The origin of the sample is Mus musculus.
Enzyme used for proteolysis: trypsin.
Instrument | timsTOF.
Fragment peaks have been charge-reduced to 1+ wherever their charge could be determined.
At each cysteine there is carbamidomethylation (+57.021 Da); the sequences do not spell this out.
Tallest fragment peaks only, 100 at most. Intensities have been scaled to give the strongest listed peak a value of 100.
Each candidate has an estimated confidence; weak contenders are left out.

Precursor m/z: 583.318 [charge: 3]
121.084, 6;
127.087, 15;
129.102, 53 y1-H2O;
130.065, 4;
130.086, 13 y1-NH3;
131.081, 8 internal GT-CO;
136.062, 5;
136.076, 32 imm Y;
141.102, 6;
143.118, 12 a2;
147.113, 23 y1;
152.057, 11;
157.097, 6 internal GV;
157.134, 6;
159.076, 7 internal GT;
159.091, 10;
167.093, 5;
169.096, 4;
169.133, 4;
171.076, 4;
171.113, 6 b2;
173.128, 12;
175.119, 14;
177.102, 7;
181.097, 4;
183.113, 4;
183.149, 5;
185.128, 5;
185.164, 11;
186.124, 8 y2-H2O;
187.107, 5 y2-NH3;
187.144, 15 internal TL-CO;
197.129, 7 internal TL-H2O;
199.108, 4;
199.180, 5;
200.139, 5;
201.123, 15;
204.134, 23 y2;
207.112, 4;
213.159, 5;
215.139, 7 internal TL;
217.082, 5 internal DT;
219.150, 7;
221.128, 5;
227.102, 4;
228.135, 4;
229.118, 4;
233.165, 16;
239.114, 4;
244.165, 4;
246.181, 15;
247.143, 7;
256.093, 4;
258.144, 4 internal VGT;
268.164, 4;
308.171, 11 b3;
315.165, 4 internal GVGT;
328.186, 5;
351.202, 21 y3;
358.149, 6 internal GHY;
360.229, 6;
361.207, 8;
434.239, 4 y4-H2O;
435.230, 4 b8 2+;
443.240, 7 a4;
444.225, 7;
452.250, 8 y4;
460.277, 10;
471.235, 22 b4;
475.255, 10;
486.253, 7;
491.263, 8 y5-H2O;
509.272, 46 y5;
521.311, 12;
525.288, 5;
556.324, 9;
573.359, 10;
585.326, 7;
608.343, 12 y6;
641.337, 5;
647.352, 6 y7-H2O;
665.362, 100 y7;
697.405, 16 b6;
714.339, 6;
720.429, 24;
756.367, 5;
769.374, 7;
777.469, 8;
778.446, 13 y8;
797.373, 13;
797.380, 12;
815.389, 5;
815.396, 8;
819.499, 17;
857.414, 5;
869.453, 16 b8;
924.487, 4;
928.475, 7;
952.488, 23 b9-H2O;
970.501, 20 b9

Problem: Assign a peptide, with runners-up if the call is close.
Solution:
1. IGHYILGDTLGVGTFGK (almost certain, 99%)